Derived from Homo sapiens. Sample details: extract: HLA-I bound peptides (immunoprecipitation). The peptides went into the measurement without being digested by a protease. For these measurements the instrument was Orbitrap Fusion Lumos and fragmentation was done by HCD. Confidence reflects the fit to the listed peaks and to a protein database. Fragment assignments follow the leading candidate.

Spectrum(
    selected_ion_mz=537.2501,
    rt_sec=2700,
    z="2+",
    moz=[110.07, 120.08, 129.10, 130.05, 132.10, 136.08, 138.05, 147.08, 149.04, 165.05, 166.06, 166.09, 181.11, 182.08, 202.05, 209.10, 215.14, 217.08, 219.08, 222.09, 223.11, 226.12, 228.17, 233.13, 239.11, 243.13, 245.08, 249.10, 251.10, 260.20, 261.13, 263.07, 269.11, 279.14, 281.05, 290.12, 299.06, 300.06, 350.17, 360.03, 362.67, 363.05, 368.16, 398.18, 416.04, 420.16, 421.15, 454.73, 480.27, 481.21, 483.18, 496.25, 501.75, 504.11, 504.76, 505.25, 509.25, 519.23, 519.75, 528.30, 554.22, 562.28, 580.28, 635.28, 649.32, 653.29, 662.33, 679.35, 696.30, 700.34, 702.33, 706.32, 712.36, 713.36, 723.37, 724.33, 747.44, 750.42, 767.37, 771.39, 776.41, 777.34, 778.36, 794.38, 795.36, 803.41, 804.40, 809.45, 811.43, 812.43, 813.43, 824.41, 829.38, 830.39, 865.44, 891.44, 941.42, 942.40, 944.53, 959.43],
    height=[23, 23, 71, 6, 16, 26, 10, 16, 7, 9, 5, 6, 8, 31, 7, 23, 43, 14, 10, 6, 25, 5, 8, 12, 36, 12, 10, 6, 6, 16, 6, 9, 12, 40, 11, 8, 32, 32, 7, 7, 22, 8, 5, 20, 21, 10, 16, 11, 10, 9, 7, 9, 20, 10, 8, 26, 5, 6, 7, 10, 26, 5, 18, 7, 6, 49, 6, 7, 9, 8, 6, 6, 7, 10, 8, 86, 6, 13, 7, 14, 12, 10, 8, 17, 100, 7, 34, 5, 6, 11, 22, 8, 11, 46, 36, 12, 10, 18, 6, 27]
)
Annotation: [(110.07, "immonium H"), (132.10, "y1"), (215.14, "y2-CH4SO"), (239.11, "b2"), (261.13, "y2-H2O"), (279.14, "y2"), (290.12, "internal-AAM[+15.9949]"), (350.17, "y3"), (362.67, "b7^2"), (368.16, "b3"), (398.18, "b8^2"), (483.18, "b4"), (505.25, "p-CH4SO^2"), (554.22, "b5"), (635.28, "b6-H2O"), (653.29, "b6"), (706.32, "b7-H2O"), (724.33, "b7"), (767.37, "a8"), (771.39, "y8-CH4SO"), (795.36, "b8"), (942.40, "b9")]
Candidate peptides: {"THEDAVAAM[+15.9949]L": "99%"}
Modified residues: oxidation on M9
Chemical formula: C44H72N12O17S
Share of listed intensity explained: 36%
Cleavages seen: 8 of 9
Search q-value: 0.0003
Species: Homo sapiens